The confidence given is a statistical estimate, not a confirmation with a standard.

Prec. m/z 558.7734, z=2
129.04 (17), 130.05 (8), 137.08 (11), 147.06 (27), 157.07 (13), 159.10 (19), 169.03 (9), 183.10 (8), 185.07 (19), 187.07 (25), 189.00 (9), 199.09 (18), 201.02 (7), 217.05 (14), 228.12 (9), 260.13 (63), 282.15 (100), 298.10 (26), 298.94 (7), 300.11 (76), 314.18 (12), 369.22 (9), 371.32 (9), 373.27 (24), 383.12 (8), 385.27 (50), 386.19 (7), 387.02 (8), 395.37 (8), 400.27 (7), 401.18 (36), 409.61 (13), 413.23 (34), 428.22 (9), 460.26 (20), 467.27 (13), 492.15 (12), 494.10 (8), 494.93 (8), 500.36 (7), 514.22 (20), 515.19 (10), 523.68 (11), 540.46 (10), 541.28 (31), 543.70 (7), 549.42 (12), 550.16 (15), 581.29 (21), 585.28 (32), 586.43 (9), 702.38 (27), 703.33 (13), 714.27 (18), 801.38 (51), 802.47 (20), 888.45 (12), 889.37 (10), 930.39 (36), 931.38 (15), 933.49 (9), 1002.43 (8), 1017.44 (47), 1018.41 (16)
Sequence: VSESEAISER(+10.01), very high, 99%
PTMs: a heavy SILAC label on R10; Formula: C38[13C]6H75N9[15N]4O20; Theoretical neutral mass: 1115.5334 Da; Matched intensity: 34%; Backbone bonds with an ion: 9 of 9; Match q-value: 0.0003; Protein match: GTPase-activating protein BEM2/IPL2 (BEM2, P39960); Residues: 1707-1716; Species: Saccharomyces cerevisiae; Measured neutral mass: 1115.532 Da
Ions assigned: 801.38 is y7, 1017.44 is y9, 930.39 is y8, 401.18 is y3, 585.28 is y5, 298.10 is b3-H2O, 187.07 is b2, 514.22 is y4, 802.47 is y7 M+1, 185.07 is y1, 159.10 is a2, 714.27 is y6, 1018.41 is y9 M+1, 931.38 is y8 M+1, 314.18 is y2, 586.43 is y5 M+1, 169.03 is b2-H2O, 383.12 is y3-H2O, 500.36 is y9-H2O++

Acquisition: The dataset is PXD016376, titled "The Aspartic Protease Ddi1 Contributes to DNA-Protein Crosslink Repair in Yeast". The origin of the sample is Saccharomyces cerevisiae. The study asks whether the conserved aspartic protease Ddi1 helps repair DNA-protein crosslinks in budding yeast. Chromatin from yeast lacking WSS1 and DDI1, complemented with either wild-type DDI1 or the protease-dead ddi1-D220A and treated with hydroxyurea, was compared by SILAC proteomics. Sample conditions: material: chromatin fraction. Digestion protease: trypsin. Tandem mass spectra were obtained on Orbitrap Fusion by means of HCD fragmentation. Fragments were measured at unit resolution, so match them within 0.5 m/z.